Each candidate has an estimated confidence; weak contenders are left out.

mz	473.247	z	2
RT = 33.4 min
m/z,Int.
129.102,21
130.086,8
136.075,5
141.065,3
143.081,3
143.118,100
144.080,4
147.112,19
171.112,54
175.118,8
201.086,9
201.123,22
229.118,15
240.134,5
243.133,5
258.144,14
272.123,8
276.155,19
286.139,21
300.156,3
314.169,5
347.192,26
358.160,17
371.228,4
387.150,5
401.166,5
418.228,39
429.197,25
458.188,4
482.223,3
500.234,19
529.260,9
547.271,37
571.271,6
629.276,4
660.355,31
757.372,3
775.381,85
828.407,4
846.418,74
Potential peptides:
- VADIEAAEK (99%)
PTMs: none
Elemental formula: C40H68N10O16
Explained intensity: 91%
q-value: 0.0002
Observed mass: 944.479 Da
Explained peaks:
y1-H2O	129.102
y1-NH3	130.086
AA internal	143.081
a2	143.118
y1	147.112
b2	171.112
EA internal	201.086
DI-CO internal	201.123
DI internal	229.118
IE internal	243.133
a3	258.144
EAA internal	272.123
y2	276.155
b3	286.139
ADI internal	300.156
IEA internal	314.169
y3	347.192
DIE internal	358.160
EAAE internal	401.166
y4	418.228
ADIE internal	429.197
y5-H2O	529.260
y5	547.271
y6	660.355
y7-H2O	757.372
y7	775.381
y8-H2O	828.407
y8	846.418

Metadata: The sample was prepared from Marchantia polymorpha. Proteins were proteolysed with trypsin. Measured on Orbitrap Exploris 480 (HCD).